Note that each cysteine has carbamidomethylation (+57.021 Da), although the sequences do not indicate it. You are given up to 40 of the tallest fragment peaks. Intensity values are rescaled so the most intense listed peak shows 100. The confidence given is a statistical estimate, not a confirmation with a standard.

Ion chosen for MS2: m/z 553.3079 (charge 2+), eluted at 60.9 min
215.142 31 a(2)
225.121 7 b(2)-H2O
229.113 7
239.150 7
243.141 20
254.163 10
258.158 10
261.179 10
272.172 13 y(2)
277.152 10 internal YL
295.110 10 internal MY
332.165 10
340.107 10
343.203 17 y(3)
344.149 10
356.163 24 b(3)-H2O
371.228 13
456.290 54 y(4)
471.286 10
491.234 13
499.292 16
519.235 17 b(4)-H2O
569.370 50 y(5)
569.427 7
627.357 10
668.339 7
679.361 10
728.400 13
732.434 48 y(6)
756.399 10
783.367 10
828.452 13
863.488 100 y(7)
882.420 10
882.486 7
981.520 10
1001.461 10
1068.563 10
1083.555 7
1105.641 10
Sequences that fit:
* EIMYLIAPR - very high
Modifications: none
Molecular formula: C51H84N12O13S
Explained intensity: 57%
Order taken from the database: E1-I2, P8-R9

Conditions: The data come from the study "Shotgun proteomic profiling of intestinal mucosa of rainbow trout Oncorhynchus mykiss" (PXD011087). The sample analysed here came from Oncorhynchus mykiss. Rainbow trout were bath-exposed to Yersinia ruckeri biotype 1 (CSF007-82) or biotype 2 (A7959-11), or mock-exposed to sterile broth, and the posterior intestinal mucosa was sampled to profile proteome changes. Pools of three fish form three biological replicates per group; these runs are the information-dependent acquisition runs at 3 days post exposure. Protein cleavage by trypsin. Note that the instrument was TripleTOF 5600.